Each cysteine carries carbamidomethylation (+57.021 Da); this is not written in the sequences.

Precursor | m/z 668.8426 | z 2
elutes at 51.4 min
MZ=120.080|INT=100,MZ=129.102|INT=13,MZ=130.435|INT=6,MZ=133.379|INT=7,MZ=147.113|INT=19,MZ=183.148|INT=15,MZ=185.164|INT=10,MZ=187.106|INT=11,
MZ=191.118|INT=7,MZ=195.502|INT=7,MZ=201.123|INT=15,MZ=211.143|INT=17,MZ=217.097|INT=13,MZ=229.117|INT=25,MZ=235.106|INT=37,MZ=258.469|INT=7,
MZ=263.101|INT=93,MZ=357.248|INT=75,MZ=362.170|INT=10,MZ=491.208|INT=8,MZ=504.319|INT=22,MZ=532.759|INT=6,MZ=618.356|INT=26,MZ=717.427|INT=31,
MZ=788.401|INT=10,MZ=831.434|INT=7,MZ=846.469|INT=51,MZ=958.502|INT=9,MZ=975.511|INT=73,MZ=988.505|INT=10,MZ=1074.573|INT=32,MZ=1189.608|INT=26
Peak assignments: 147.113: y1, 357.248: y3, 504.319: y4, 618.356: y5, 717.427: y6, 846.469: y7, 975.511: y8, 1074.573: y9, 1189.608: y10, 263.101: b2, 362.170: b3, 491.208: b4, 129.102: y1-18, 235.106: a2, 183.148: int. PL-28, 201.123: int. VE-28, 211.143: int. PL, 229.117: int. VE, 120.080: imm. F
Candidate: FDVEEVNFPLK [99%]
Modified residues: none
Mass error: -0.3 ppm
Intensity explained: 86%
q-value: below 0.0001
From protein: Sodium/potassium-transporting ATPase subunit alpha (eat-6, Q27461)
Protein positions: 544-554

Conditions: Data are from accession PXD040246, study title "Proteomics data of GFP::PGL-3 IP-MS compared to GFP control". Sampled organism(s): Caenorhabditis elegans. Proteolysis was carried out with trypsin. The fragmentation method was HCD, and the measurements were made on Orbitrap Exploris 480.